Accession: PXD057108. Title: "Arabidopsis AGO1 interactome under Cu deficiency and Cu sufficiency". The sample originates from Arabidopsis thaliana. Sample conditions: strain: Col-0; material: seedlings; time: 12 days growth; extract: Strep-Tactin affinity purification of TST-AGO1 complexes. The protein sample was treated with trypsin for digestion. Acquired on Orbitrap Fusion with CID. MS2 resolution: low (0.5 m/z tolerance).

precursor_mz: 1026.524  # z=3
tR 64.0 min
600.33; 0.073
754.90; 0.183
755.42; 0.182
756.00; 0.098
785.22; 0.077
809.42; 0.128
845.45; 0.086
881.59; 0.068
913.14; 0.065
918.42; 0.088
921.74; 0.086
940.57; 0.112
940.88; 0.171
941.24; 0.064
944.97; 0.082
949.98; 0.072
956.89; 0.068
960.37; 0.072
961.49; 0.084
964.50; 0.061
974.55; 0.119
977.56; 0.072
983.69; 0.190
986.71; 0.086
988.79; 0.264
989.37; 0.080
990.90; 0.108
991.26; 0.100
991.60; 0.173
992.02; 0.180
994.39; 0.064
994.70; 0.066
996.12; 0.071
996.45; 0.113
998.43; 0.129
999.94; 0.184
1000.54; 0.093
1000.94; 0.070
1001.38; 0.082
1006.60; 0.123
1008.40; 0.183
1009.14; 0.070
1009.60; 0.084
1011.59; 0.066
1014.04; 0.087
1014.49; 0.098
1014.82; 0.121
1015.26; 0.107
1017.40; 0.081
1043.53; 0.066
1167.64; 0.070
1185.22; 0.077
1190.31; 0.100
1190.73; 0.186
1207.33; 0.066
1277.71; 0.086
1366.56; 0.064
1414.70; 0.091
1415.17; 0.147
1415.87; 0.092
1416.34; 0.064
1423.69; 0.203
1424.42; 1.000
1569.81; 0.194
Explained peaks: [(754.90, "y13++"), (1190.31, "y21++"), (940.88, "y25+++"), (983.69, "y26+++ +E"), (600.33, "b5+"), (1569.81, "b14+"), (1366.56, "b24++"), (1423.69, "b25++ +D"), (809.42, "y7-NH3+"), (1043.53, "y9-NH3+"), (1000.54, "b18-H2O++"), (1414.70, "b25-H2O++")]
Top candidate: EENARVPIIC[+57.0215]TGNDFSTLYAPLIRDGR
Est. probability: 60%
Other contenders: none found